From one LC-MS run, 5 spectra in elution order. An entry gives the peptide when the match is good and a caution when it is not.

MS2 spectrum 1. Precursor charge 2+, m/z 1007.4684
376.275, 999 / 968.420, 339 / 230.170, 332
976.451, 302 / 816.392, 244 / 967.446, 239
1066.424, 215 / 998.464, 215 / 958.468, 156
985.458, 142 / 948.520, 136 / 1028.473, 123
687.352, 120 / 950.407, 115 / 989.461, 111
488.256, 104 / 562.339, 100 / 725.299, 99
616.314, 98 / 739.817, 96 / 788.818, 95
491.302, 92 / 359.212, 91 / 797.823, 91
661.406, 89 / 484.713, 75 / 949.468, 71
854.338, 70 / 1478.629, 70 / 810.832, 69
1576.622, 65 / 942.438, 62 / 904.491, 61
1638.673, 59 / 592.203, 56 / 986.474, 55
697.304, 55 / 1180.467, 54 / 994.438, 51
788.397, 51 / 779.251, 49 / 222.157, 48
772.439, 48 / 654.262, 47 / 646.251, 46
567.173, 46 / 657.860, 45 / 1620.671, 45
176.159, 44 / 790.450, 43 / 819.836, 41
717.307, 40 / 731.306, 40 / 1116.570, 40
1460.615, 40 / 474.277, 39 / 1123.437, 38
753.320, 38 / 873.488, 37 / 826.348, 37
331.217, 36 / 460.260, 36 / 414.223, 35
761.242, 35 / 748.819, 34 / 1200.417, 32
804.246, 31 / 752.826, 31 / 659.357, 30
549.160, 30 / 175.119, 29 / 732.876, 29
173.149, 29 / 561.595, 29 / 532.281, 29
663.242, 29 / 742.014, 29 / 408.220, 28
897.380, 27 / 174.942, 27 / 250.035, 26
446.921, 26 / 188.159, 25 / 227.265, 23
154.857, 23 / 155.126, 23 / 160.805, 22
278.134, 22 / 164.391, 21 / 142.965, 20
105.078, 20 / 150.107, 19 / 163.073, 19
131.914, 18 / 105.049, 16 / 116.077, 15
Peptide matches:
  (+229.16)-EEQAEPDGTEVADK(+229.16) + a calcium ion in place of two protons (+37.947 Da) (site open): probable, 90%
Observed mass: 2012.922 Da
Peak annotations: 376.28: y1 | 230.17: intact tag | 816.39: b5 | 1066.42: b7 | 998.46: parent-18^2 | 948.52: y7 | 687.35: b4 | 488.26: b2 | 562.34: y3 | 616.31: b3 | 491.30: y2 | 359.21: b1 | 661.41: y4 | 1638.67: b13 | 788.40: a5 | 772.44: y5-18 | 790.45: y5 | 474.28: y2-17 | 1123.44: b8 | 873.49: y6-18 | 331.22: a1 | 460.26: a2 | 659.36: a4

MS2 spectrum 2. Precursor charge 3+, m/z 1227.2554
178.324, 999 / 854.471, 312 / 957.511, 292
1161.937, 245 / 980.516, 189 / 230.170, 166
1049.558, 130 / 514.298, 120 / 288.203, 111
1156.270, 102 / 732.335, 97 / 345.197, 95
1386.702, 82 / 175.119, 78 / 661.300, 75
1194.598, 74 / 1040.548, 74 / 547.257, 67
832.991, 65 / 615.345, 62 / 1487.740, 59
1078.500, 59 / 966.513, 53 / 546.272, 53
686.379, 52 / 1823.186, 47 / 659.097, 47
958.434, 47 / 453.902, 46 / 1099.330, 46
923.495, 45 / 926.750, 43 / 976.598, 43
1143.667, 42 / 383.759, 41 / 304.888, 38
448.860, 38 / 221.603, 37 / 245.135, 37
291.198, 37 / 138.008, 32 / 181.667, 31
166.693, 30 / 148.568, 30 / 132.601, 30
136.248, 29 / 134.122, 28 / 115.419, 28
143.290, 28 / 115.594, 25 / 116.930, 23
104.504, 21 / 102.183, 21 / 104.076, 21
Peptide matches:
  (+229.16)-N(+0.98)SDNAPEK(+229.16)GNK(+229.16)S(+79.97)PSPPPDGS(+79.97)PAATPEIR with an M+1 precursor: probable, 85%
PTMs: a TMT 6/10/11-plex tag on the N-terminus, deamidation on N1, a TMT 6/10/11-plex tag on K8, a TMT 6/10/11-plex tag on K11, phosphorylation on S12 and phosphorylation on S20
Organism: Mus musculus
Observed mass: 3678.744 Da (M+1 peak)
Peak annotations: 854.47: y8 | 980.52: y10-98 | 230.17: intact tag | 514.30: y4 | 288.20: y2 | 732.34: b5 | 345.20: b1 | 1386.70: y14-98 | 175.12: y1 | 661.30: b4 | 547.26: b3 | 615.35: y5 | 1078.50: y10 | 686.38: y6 | 958.43: b7 | 923.50: y9-98

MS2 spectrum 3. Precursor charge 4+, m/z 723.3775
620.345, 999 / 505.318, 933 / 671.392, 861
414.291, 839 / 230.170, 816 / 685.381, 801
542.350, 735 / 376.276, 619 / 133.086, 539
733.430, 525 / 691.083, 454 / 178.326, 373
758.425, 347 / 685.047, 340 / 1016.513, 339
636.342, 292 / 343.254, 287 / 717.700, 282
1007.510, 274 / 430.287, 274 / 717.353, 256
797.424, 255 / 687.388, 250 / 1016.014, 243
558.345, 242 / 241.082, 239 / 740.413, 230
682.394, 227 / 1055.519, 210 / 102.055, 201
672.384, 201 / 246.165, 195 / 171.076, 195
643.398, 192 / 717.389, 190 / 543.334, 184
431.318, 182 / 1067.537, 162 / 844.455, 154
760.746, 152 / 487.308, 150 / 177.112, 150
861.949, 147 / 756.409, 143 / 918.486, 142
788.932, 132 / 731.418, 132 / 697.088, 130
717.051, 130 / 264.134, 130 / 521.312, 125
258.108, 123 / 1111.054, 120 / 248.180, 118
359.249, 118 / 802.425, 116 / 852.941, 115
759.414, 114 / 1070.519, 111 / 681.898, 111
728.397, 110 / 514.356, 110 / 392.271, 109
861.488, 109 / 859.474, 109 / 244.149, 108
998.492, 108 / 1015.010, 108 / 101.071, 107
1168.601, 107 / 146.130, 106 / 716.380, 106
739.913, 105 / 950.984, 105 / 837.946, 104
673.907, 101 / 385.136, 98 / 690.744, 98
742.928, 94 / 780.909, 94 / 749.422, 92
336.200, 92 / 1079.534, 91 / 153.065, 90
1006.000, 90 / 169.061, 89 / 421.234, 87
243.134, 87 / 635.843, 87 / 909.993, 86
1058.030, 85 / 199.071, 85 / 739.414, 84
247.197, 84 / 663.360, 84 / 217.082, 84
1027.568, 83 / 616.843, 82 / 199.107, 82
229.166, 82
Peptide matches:
  (+229.16)-LAQESTMD(-18.01)VENDK(+229.16)QQLDEK(+229.16): outside chance, 35%
  (+229.16)-LAQEST(-18.01)MDVENDK(+229.16)QQLDEK(+229.16): outside chance, 25%
  (+229.16)-LAQESTMDVE(-18.01)NDK(+229.16)QQLDEK(+229.16): outside chance, 20%
The peaks do not settle the modification site.
Observed mass: 2889.481 Da
Peak annotations (top candidate): 620.35: y3 | 505.32: y2 | 671.39: b4 | 414.29: b2 | 230.17: intact tag | 542.35: b3 | 376.28: y1 | 733.43: y4 | 758.43: b5 | 343.25: b1 | 740.41: b5-18 | 102.06: immonium E | 643.40: a4 | 844.46: y5-17 | 487.31: y2-18 | 731.42: y8^2 | 359.25: y1-17 | 514.36: a3 | 861.49: y5 | 859.47: b6 | 101.07: immonium Q | 716.38: ENDK(+229.16) internal | 673.91: y7^2

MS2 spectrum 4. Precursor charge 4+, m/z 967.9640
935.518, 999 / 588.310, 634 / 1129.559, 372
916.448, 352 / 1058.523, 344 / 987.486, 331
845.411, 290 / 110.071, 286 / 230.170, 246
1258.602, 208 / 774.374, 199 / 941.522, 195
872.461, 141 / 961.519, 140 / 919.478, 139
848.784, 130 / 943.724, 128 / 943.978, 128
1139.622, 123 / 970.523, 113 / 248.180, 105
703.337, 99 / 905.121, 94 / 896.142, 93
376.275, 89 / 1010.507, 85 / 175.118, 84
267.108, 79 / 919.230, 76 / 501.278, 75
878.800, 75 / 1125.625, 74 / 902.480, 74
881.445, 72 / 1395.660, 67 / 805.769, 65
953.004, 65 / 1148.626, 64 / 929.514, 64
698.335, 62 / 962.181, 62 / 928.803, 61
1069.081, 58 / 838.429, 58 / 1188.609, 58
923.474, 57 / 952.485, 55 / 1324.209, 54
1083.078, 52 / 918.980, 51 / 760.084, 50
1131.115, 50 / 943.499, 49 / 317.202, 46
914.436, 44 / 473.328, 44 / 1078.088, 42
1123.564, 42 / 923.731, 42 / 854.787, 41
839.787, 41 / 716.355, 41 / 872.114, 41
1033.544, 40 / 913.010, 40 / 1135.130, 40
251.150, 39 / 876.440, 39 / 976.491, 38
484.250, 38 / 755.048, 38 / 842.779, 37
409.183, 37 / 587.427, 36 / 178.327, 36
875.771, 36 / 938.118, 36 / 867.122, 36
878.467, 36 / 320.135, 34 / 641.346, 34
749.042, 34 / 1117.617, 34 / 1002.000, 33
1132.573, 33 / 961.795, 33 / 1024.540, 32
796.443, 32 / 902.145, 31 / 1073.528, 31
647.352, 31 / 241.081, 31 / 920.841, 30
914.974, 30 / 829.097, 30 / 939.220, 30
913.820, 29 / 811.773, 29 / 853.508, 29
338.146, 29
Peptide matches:
  (+229.16)-SPLRT(+79.97)S(+79.97)LASLRSEQSN(+0.98)GSVLHEAAAAAADSPAGTR: favoured, 65%
Observed mass: 3867.827 Da
Peak annotations: 588.31: y6 | 1129.56: y13 | 916.45: y10 | 1058.52: y12 | 987.49: y11 | 845.41: y9 | 110.07: immonium H | 230.17: intact tag | 1258.60: y14 | 774.37: y8 | 703.34: y7 | 1010.51: b16-98^2 | 175.12: y1 | 267.11: HE internal | 501.28: y5 | 1395.66: y15 | 698.34: y15^2 | 1188.61: b20-98^2 | 317.20: b1 | 251.15: LH internal | 876.44: y19^2 | 484.25: y5-17 | 409.18: HEAA internal | 320.14: HEA-18 internal | 338.15: HEA internal

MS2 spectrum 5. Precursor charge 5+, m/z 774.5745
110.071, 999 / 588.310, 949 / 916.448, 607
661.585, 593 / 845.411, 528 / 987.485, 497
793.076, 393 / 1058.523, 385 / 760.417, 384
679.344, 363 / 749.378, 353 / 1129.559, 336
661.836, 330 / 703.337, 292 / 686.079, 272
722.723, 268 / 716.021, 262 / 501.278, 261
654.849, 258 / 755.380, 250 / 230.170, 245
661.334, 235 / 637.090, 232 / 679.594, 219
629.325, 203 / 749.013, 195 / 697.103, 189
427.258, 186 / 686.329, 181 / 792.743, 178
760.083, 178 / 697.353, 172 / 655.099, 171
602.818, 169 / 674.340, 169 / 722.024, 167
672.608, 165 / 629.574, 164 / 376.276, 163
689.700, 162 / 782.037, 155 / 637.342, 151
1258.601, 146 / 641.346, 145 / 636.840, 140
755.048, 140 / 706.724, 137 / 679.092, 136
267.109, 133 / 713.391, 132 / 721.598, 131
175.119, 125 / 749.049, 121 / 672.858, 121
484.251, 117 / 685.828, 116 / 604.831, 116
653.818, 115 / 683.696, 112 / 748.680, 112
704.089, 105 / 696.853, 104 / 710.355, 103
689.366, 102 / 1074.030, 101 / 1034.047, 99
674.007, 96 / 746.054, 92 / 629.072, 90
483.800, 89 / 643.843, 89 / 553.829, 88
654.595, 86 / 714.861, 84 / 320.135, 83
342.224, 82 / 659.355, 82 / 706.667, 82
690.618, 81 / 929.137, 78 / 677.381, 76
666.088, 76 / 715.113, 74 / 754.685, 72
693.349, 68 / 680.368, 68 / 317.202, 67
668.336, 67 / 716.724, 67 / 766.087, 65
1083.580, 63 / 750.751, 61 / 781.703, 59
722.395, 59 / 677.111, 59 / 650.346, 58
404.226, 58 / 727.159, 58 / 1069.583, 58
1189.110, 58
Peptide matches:
  (+229.16)-SPLRT(+79.97)SLAS(+79.97)LRSEQSN(+0.98)GSVLHEAAAAAADSPAGTR: uncertain, 45%
  (+229.16)-SPLRTS(+79.97)LAS(+79.97)LRSEQSNGSVLHEAAAAAADSPAGTR with an M+1 precursor: outside chance, 15%
  (+229.16)-SPLRT(+79.97)SLAS(+79.97)LRSEQSNGSVLHEAAAAAADSPAGTR with an M+1 precursor: outside chance, 10%
Observed mass: 3867.836 Da
Peak annotations (top candidate): 110.07: immonium H | 588.31: y6 | 916.45: y10 | 845.41: y9 | 987.49: y11 | 1058.52: y12 | 1129.56: y13 | 703.34: y7 | 501.28: y5 | 230.17: intact tag | 427.26: b6-98^2 | 602.82: b9-98^2 | 1258.60: y14 | 175.12: y1 | 484.25: y5-17 | 483.80: b7-98^2 | 342.22: b4^2 | 659.36: b10-98^2 | 706.67: b16^3 | 754.69: b18^3 | 317.20: b1 | 404.23: y4

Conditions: Organism(s): Mus musculus. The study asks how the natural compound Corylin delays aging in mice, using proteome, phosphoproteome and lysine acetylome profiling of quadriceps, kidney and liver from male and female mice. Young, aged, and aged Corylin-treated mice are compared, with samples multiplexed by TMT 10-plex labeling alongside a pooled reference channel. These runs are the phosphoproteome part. Experimental condition: strain: C57BL/6J; material: quadriceps muscle; extract: TiO2 phosphopeptide enrichment (acetyl-lysine flow-through); sex: male; mixed groups: young, aged, aged + Corylin, pooled reference. Protease: trypsin. MS/MS acquired on Orbitrap Fusion Lumos.